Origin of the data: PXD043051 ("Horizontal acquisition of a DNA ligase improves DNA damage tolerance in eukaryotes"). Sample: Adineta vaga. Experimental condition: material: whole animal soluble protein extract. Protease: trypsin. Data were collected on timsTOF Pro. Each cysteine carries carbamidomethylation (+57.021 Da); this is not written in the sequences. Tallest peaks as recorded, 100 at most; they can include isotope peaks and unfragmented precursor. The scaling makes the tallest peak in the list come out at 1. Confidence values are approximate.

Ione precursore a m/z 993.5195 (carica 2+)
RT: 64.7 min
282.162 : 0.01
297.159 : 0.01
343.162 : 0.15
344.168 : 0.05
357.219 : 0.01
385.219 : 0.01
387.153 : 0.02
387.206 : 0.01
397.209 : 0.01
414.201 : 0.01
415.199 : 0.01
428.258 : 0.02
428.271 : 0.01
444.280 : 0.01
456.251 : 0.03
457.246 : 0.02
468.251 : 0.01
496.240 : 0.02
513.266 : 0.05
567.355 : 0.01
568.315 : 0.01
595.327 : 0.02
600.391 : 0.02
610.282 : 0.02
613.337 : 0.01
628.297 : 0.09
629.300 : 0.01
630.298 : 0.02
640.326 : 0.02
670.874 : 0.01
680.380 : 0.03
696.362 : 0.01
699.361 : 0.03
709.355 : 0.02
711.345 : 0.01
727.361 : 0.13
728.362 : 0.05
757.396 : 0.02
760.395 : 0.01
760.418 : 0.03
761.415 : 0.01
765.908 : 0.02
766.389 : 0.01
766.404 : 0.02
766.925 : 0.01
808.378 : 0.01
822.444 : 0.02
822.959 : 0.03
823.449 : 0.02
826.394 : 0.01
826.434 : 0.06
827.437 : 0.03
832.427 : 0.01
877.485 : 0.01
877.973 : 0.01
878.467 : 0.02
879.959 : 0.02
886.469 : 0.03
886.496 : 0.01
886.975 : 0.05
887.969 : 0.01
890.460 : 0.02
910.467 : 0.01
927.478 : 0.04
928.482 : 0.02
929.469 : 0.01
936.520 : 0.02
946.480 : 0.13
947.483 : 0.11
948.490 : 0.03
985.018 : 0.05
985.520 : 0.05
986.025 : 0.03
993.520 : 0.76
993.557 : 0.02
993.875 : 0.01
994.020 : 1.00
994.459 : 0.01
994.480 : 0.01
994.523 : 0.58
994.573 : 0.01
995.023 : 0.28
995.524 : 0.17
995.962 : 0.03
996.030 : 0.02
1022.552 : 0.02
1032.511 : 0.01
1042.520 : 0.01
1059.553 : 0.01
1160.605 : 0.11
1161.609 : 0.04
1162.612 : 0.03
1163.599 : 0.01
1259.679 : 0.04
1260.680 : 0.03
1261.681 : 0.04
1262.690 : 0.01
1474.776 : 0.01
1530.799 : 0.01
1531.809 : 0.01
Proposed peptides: {"DVQIGDVVTIGECRPLSK": "99%"}
Modified residues: only the fixed ones
Chemical formula: C84H144N24O29S
Theoretical neutral mass: 1985.0252 Da
Mass error: -0.4 ppm
Backbone bonds with an ion: 12 of 17
Residues whose order the peaks leave open: D1-V2, G11-E12, P15-K18
Interpreted peaks: 444.280 y_4, 600.391 y_5, 760.418 y_6, 946.480 y_8, 1059.553 y_9, 1160.605 y_10, 1259.679 y_11, 1530.799 y_14, 765.908 y_14^2+, 822.444 y_15^2+, 886.469 y_16^2+, 343.162 b_3, 456.251 b_4, 513.266 b_5, 628.297 b_6, 727.361 b_7, 826.434 b_8, 927.478 b_9, 929.469 y_8-17, 1042.520 y_9-17, 670.874 y_12-18^2+, 757.396 y_14-17^2+, 877.485 y_16-18^2+, 496.240 b_5-17, 610.282 b_6-18, 709.355 b_7-18, 910.467 b_9-17, 1022.552 b_10-18, 985.018 p-17^2+, 993.520 p^2+, 414.201 int QIGD, 344.168 b_3 13C, 629.300 b_6 13C, 728.362 b_7 13C, 761.415 y_6 13C, 766.404 y_14^2+ 13C, 827.437 b_8 13C, 886.975 y_16^2+ 13C, 928.482 b_9 13C, 947.483 y_8 13C, 948.490 y_8 13C2, 985.520 p-17^2+ 13C, 986.025 p-17^2+ 13C2, 994.020 p^2+ 13C, 994.523 p^2+ 13C2, 995.023 p^2+ 13C3, 1161.609 y_10 13C, 1162.612 y_10 13C2, 1260.680 y_11 13C, 1261.681 y_11 13C2, 1262.690 y_11 13C3, 1531.809 y_14 13C